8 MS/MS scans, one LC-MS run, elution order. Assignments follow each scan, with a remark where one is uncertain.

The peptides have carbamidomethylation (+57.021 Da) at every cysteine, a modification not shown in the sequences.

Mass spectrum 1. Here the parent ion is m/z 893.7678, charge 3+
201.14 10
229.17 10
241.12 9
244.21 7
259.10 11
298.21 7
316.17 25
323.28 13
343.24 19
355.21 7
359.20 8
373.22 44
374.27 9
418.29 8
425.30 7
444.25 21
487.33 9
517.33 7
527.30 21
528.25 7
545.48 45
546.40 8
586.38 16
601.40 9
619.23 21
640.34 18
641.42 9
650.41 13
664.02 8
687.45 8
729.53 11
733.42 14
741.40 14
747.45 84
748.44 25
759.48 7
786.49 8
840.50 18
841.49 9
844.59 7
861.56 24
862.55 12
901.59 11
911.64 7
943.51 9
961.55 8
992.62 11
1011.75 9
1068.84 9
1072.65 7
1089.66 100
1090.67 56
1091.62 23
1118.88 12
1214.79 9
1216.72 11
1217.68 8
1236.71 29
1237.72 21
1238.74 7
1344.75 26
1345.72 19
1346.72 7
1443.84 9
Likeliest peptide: [Formyl]-TEGGATLTVKDDQVFPMNPPKYDK
Conf.: strong, 90%
Close rivals: n/a
Modifications: formylation on the N-terminus
Monoisotopic mass: 2678.2898 Da
Mass error: -3.1 ppm
Backbone bonds with an ion: 16 of 23
From protein: Myosin-2 (MYH2, Q9UKX2)
Position in protein: 64-87
Species: Homo sapiens
Peak annotations: 241.12 (b2-H2O) | 244.21 (y2-H2O) | 259.10 (b2) | 298.21 (b3-H2O) | 316.17 (b3) | 355.21 (b4-H2O) | 373.22 (b4) | 374.27 (b4 13C) | 425.30 (y3) | 444.25 (b5) | 517.33 (a6) | 527.30 (b6-H2O or y13 3+) | 545.48 (y9 2+ or b6) | 640.34 (b7-H2O) | 641.42 (b7-H2O 13C) | 650.41 (y5) | 664.02 (b13-H2O 2+) | 729.53 (y6-H2O) | 741.40 (b8-H2O) | 747.45 (y6) | 748.44 (y6 13C) | 759.48 (b8) | 840.50 (b9-H2O) | 841.49 (b9-H2O 13C) | 861.56 (y7) | 862.55 (y7 13C) | 911.64 (y15 2+) | 992.62 (y8) | 1011.75 (y17 2+) | 1072.65 (y9-NH3) | 1089.66 (y9) | 1090.67 (y9 13C) | 1118.88 (y19 2+) | 1216.72 (b12) | 1217.68 (b12 13C) | 1236.71 (y10) | 1237.72 (y10 13C) | 1344.75 (b13) | 1345.72 (b13 13C) | 1443.84 (b14)

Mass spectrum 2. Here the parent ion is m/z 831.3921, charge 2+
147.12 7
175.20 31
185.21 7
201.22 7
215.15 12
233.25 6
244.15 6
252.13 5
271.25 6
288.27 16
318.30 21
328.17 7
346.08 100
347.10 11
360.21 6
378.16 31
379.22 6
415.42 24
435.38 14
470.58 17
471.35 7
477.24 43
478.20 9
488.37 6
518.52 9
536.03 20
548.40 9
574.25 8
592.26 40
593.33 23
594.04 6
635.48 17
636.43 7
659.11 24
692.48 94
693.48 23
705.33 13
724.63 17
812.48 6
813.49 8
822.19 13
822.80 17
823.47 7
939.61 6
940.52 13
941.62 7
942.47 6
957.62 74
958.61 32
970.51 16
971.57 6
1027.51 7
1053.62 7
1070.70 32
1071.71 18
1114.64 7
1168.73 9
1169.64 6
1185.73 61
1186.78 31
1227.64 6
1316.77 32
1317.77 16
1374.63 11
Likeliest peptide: [Formyl]-GEMMDLQHGSLFLR
Conf.: strong, 90%
Close rivals: n/a
Modifications: formylation on the N-terminus
Monoisotopic mass: 1660.7701 Da
Mass error: -0.3 ppm
Backbone bonds with an ion: 12 of 13
From protein: L-lactate dehydrogenase A chain (LDHA, P00338)
Position in protein: 60-73
Species: Homo sapiens
Peak annotations: 175.20 (y1) | 215.15 (b2) | 271.25 (y2-NH3) | 288.27 (y2) | 318.30 (a3) | 328.17 (b3-H2O) | 346.08 (b3) | 415.42 (y7 2+) | 435.38 (y3) | 470.58 (y8-H2O 2+) | 477.24 (b4) | 478.20 (b4 13C) | 536.03 (y9 2+) | 548.40 (y4) | 574.25 (b5-H2O) | 592.26 (b5) | 635.48 (y5) | 636.43 (y5 13C) | 659.11 (y11 2+) | 692.48 (y6) | 693.48 (y6 13C) | 705.33 (b6) | 724.63 (y12 2+) | 812.48 (y7-NH3) | 822.80 (precursor-H2O 2+) | 939.61 (y8-H2O) | 940.52 (y8-NH3) | 941.62 (y8-NH3 13C) | 957.62 (y8) | 958.61 (y8 13C) | 970.51 (b8) | 971.57 (b8 13C) | 1027.51 (b9) | 1053.62 (y9-NH3) | 1070.70 (y9) | 1071.71 (y9 13C) | 1114.64 (b10) | 1168.73 (y10-NH3) | 1169.64 (y10-NH3 13C) | 1185.73 (y10) | 1186.78 (y10 13C) | 1227.64 (b11) | 1316.77 (y11) | 1317.77 (y11 13C) | 1374.63 (b12)

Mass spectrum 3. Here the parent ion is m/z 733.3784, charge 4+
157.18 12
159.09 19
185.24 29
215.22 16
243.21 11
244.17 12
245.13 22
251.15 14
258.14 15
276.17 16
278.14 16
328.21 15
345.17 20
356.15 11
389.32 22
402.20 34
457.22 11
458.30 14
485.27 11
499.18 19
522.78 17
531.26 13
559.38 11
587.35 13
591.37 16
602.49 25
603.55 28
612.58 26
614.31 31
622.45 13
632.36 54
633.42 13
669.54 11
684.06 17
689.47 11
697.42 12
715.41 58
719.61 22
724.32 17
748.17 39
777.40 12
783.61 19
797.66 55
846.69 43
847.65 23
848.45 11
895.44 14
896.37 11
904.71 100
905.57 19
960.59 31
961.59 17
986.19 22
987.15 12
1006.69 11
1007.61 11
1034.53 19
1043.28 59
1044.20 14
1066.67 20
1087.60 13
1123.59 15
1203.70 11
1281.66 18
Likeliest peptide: [Formyl]-GKAEAHFALIHYAGVVDYNITGWLEK
Conf.: weak, 40%
Close rivals: GK[Formyl]AEAHFALIHYAGVVDYNITGWLEK [very weak, 10%]
Peak annotations, assuming the first: 159.09 (immonium W) | 243.21 (b5 2+) | 276.17 (y2) | 389.32 (y3) | 485.27 (b5) | 602.49 (b11 2+) | 622.45 (b6 or y16 3+) | 632.36 (y5) | 633.42 (y5 13C) | 669.54 (y11 2+) | 684.06 (b12 2+) | 715.41 (y6-H2O or y19-H2O 3+) | 719.61 (b13 2+) | 748.17 (b14 2+) | 797.66 (b15 2+) | 846.69 (y7 or b16 2+) | 904.71 (b17 2+) | 960.59 (y8) | 961.59 (y8 13C) | 986.19 (b18 2+) | 1043.28 (b19 2+) | 1066.67 (b10) | 1123.59 (y9) | 1203.70 (b11)

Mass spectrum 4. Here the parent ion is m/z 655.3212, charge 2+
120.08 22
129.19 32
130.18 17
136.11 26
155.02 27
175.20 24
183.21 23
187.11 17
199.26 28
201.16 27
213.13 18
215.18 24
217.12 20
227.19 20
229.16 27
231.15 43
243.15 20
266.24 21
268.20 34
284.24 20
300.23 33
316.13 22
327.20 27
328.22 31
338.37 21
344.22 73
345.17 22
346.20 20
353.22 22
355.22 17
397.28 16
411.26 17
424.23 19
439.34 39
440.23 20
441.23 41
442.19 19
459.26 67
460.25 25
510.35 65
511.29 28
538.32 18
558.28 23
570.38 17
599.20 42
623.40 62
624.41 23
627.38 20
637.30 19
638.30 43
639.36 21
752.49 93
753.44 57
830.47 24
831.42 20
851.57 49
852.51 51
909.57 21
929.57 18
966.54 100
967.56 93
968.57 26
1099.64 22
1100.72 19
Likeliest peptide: [Formyl]-MALDVEIATYR
Conf.: moderate, 75%
Close rivals: n/a
Peak annotations: 136.11 (immonium Y) | 175.20 (y1) | 213.13 (b2-H2O) | 231.15 (b2) | 338.37 (y2) | 344.22 (b3) | 439.34 (y3) | 441.23 (b4-H2O) | 459.26 (b4) | 460.25 (b4 13C) | 510.35 (y4) | 511.29 (y4 13C) | 558.28 (b5) | 623.40 (y5) | 624.41 (y5 13C) | 752.49 (y6) | 753.44 (y6 13C) | 851.57 (y7) | 966.54 (y8)

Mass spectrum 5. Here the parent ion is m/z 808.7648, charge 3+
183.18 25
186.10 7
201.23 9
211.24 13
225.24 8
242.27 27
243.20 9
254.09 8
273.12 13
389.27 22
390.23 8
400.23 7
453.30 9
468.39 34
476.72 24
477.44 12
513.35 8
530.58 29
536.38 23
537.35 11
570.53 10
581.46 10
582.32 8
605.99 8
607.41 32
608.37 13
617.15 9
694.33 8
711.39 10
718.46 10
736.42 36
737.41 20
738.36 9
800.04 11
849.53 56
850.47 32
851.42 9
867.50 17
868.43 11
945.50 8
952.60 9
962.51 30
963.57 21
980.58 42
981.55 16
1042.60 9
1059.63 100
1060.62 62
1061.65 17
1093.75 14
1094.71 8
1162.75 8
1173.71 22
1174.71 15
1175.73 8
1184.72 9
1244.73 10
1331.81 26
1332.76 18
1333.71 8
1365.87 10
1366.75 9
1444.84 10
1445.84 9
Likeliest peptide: IQGTLED[Dehydrated]QIISANPLLEAFGNAK
Conf.: weak, 60%
Close rivals: IQGTLE[Dehydrated]DQIISANPLLEAFGNAK [very weak, 25%]
From protein: Myosin-2 (MYH2, Q9UKX2)
Position in protein: 215-237
Species: Homo sapiens
Peak annotations, assuming the first: 201.23 (y2-NH3) | 225.24 (b2-NH3) | 242.27 (b2) | 389.27 (y4) | 390.23 (y4 13C) | 400.23 (b4) | 513.35 (b5) | 530.58 (y10 2+) | 536.38 (y5) | 537.35 (y5 13C) | 607.41 (y6) | 608.37 (y6 13C) | 718.46 (y7-H2O) | 736.42 (y7) | 737.41 (y7 13C) | 849.53 (y8) | 850.47 (y8 13C) | 867.50 (b8) | 868.43 (b8 13C) | 945.50 (b18 2+ or y9-NH3) | 952.60 (a9) | 962.51 (y9) | 980.58 (b9) | 981.55 (b9 13C) | 1042.60 (y10-NH3) | 1059.63 (y10) | 1060.62 (y10 13C) | 1093.75 (b10) | 1094.71 (b10 13C) | 1173.71 (y11) | 1174.71 (y11 13C) | 1244.73 (y12) | 1331.81 (y13) | 1332.76 (y13 13C) | 1365.87 (b13) | 1366.75 (b13 13C) | 1444.84 (y14) | 1445.84 (y14 13C)

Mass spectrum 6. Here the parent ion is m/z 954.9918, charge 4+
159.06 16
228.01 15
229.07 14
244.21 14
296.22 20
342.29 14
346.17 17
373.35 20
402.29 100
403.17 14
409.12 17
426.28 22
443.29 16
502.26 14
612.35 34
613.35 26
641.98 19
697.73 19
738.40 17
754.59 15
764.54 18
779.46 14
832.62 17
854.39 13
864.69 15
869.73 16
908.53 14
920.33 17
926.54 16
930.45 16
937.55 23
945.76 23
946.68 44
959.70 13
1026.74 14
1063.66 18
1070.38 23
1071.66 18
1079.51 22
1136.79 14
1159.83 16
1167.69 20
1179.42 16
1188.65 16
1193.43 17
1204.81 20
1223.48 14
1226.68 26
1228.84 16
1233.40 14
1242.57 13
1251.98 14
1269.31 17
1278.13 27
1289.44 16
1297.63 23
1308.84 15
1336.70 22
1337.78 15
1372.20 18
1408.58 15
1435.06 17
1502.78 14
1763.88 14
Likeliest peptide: KAQQVQAPVELYSDWLTVGHVDEFMSFVPIPGTK
Conf.: moderate, 75%
Close rivals: n/a
Peak annotations: 159.06 (immonium W) | 342.29 (b6 2+) | 402.29 (y4) | 403.17 (y4 13C) | 426.28 (b8 2+) | 612.35 (y6) | 779.46 (b14 2+) | 930.45 (y17 2+) | 945.76 (y9) | 1079.51 (b10) | 1223.48 (y11) | 1233.40 (b22 2+) | 1297.63 (b23 2+)

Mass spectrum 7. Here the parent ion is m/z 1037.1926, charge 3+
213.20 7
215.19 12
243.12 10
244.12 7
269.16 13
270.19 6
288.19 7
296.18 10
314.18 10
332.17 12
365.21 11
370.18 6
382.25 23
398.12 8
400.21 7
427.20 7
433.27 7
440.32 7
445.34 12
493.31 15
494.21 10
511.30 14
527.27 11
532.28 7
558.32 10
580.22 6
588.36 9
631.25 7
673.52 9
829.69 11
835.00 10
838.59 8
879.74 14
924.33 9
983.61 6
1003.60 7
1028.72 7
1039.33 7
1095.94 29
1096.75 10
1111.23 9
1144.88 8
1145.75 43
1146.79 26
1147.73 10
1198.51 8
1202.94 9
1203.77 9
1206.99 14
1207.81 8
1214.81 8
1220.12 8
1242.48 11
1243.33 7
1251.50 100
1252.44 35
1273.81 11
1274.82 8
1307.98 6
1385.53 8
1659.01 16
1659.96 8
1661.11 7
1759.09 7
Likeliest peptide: ELAS[Phospho]QPDVDGFLVGGASLKPEFVDIINAK
Conf.: strong, 95%
Close rivals: n/a
Modifications: phosphorylation on S4
Monoisotopic mass: 3108.5420 Da
Mass error: +4.5 ppm
Backbone bonds with an ion: 12 of 28
From protein: Triosephosphate isomerase (TPI1, P60174)
Position in protein: 220-248
Species: Homo sapiens
Peak annotations: 215.19 (a2) | 243.12 (b2) | 296.18 (b3-H2O) | 314.18 (b3) | 332.17 (y3) | 445.34 (y4) | 511.30 (b5-H3PO4) | 558.32 (y5) | 673.52 (y6) | 879.74 (y17 2+) | 1095.94 (y21 2+ or b21 2+) | 1145.75 (y10) | 1146.79 (y10 13C) | 1202.94 (y23 2+) | 1251.50 (y24 2+) | 1273.81 (y11) | 1274.82 (y11 13C) | 1385.53 (y27-H3PO4 2+) | 1659.01 (y16) | 1659.96 (y16 13C)

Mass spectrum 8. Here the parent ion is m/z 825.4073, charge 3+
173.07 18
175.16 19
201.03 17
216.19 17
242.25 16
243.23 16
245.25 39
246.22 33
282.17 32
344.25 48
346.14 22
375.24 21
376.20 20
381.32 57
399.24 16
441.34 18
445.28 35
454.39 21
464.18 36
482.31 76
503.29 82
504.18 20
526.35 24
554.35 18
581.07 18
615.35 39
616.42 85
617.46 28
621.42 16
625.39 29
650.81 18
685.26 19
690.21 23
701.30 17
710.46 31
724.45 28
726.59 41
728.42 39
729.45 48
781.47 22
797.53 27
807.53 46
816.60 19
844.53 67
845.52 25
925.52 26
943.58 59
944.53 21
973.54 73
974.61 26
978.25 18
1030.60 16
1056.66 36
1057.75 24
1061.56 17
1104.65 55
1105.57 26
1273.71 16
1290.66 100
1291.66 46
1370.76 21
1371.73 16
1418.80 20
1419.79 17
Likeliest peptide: [Formyl]-KLETDISQIQGEMEDIIQEAR
Conf.: moderate, 80%
Close rivals: n/a
Peak annotations: 175.16 (y1) | 242.25 (a2) | 246.22 (y2) | 375.24 (y3) | 399.24 (b3) | 482.31 (b4-H2O) | 503.29 (y4) | 504.18 (y4 13C) | 615.35 (b5) | 616.42 (y5) | 621.42 (b11 2+) | 728.42 (b6) | 729.45 (y6) | 797.53 (b7-H2O) | 844.53 (y7) | 845.52 (y7 13C) | 925.52 (b8-H2O) | 943.58 (b8) | 944.53 (b8 13C) | 973.54 (y8) | 974.61 (y8 13C) | 1056.66 (b9) | 1057.75 (b9 13C) | 1104.65 (y9) | 1105.57 (y9 13C) | 1290.66 (y11) | 1291.66 (y11 13C) | 1370.76 (b12) | 1371.73 (b12 13C) | 1418.80 (y12) | 1419.79 (y12 13C)

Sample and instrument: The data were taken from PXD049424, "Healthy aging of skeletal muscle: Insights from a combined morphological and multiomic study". Derived from Homo sapiens. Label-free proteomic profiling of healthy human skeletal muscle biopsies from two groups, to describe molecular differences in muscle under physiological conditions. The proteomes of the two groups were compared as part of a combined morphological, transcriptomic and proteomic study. The sample: material: skeletal muscle biopsy; clinical group: healthy (no neuromuscular disorder); extract: whole tissue protein lysate, tryptic digest. Peptides were generated by digestion with trypsin. Fragmentation was carried out by HCD, with Orbitrap Fusion Lumos as the instrument. Fragment tolerance: 0.5 m/z.